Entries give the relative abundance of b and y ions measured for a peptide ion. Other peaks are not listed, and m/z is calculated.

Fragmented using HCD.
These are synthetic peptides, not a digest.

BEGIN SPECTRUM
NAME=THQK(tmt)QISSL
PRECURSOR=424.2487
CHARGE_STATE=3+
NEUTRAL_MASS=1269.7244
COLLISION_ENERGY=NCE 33
m/e	I	Ion
570.32	9	b8^2+
526.81	11	b7^2+
483.29	27	b6^2+
426.75	100	b5^2+
367.17	14	b3
362.72	46	b4^2+
239.11	58	b2
219.13	38	y2
132.10	42	y1
110.07	14	immonium H
END SPECTRUM

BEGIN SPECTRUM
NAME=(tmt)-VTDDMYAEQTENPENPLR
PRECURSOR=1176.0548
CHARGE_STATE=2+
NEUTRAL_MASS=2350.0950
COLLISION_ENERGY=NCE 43
m/e	I	Ion
1691.77	3	y14
1560.73	3	y13
1397.67	5	y12
1326.63	3	y11
1282.58	5	b9
1197.59	6	y10
1154.52	12	b8
1069.53	5	y9
1025.48	18	b7
968.48	3	y8
954.44	25	b6
839.44	17	y7
791.38	35	b5
725.39	26	y6
660.34	100	b4
628.34	2	y5
545.31	40	b3
499.30	37	y4
430.29	11	b2
385.26	29	y3
329.24	47	b1
288.20	2	y2
175.12	45	y1
END SPECTRUM

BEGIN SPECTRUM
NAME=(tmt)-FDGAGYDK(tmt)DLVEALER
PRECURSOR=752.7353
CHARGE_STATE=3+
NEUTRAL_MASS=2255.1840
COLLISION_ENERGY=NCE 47
m/e	I	Ion
955.44	18	b7
944.50	6	y8
920.48	1	b13^2+
884.96	3	b12^2+
882.97	2	y14^2+
840.41	7	b6
829.48	36	y7
820.44	4	b11^2+
770.91	10	b10^2+
716.39	8	y6
714.36	56	b9^2+
677.35	23	b5
656.85	4	b8^2+
651.38	6	y9^2+
620.32	17	b4
617.33	9	y5
549.29	21	b3
492.27	59	b2
488.28	43	y4
417.25	7	y3
377.24	20	b1
304.16	10	y2
175.12	100	y1
END SPECTRUM

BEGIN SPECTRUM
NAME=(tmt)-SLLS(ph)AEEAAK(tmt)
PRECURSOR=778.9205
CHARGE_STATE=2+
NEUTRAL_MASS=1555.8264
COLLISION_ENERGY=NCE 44
m/e	I	Ion
847.47	5	y6
776.44	5	y5
647.39	12	y4
543.37	20	b3
518.35	22	y3
447.31	26	y2
430.29	60	b2
376.28	48	y1
317.20	100	b1
END SPECTRUM

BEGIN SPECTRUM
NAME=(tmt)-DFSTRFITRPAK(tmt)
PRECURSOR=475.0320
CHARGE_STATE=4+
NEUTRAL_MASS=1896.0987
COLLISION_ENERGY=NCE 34
m/e	I	Ion
599.33	12	b8^2+
579.30	12	b3
548.80	25	b7^2+
544.37	62	y3
531.34	75	y7^2+
518.31	100	y11^3+
492.27	38	b2
457.80	38	y6^2+
451.92	38	b9^3+
447.31	25	y2
418.73	25	b5^2+
401.26	25	y5^2+
376.28	50	y1
345.20	62	b1
272.69	25	y3^2+
END SPECTRUM